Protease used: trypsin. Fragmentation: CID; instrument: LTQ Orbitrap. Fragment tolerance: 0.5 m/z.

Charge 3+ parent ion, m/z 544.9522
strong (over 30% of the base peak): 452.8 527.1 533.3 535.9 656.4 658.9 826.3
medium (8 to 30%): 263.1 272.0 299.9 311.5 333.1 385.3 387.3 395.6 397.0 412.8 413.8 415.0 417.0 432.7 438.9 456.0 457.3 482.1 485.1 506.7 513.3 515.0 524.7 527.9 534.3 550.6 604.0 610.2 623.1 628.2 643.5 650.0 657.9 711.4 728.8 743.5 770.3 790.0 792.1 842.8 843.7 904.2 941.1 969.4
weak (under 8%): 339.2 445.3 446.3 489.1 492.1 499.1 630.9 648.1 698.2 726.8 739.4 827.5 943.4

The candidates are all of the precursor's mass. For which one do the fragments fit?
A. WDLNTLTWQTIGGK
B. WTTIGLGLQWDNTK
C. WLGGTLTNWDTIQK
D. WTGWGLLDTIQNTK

C fits best. Compare the matched b and y ions: 5 for A, 4 for B, 12 for C and 0 for D.

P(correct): 99%
Peak labels:
- y4, 489.1
- y5, 604.0
- y6, 790.0
- y6 2+, 395.6
- y7, 904.2
- y7 2+, 452.8
- b2, 299.9
- b6, 628.2
- b11 2+, 623.1
- a2, 272.0
- b5 or b9 2+, 515.0
- y10 2+ or b6-H2O, 610.2